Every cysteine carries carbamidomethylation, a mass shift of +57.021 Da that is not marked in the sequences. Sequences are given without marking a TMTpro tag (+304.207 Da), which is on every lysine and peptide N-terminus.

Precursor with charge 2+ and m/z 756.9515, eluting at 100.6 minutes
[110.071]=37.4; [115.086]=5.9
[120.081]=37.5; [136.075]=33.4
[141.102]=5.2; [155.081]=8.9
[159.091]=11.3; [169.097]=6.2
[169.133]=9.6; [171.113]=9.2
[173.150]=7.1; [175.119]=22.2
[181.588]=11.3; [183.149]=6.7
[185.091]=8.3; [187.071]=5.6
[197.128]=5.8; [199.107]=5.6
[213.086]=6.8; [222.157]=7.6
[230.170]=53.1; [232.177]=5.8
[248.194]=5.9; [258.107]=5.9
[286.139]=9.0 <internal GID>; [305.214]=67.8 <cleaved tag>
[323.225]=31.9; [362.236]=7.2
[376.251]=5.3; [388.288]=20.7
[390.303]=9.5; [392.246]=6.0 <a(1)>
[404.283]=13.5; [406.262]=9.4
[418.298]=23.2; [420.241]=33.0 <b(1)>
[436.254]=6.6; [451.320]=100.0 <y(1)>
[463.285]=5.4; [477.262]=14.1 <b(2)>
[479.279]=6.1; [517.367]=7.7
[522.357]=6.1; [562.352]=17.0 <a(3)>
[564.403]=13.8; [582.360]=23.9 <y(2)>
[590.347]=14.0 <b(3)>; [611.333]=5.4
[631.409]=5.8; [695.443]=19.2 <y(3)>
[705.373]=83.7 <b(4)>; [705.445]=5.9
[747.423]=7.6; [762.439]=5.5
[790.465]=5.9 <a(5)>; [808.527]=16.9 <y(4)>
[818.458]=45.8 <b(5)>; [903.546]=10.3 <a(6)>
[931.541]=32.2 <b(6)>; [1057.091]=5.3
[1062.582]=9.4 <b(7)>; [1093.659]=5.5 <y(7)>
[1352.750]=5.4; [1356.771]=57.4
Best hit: N(+0.98)GIDLLMK 0.99
Mass error: +0.4 ppm; Matched intensity: 47%; Bonds covered: 7 of 7; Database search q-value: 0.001; From protein: Actin-related protein 2/3 complex subunit 5-like protein (Arpc5l, Q9D898); Protein positions: 103-110; Species: Mus musculus; Neutral mass: 1511.888 Da; Order not shown by the fragments: none

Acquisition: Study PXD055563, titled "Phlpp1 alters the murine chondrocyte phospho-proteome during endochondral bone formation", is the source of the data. The sample derives from Mus musculus. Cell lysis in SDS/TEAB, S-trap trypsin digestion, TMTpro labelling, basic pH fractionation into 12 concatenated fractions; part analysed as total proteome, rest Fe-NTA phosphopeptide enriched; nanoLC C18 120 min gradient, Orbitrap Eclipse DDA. Conditions of this sample: material: chondrocytes; extract: total protein (unenriched); fraction: 07. The digesting enzyme was trypsin.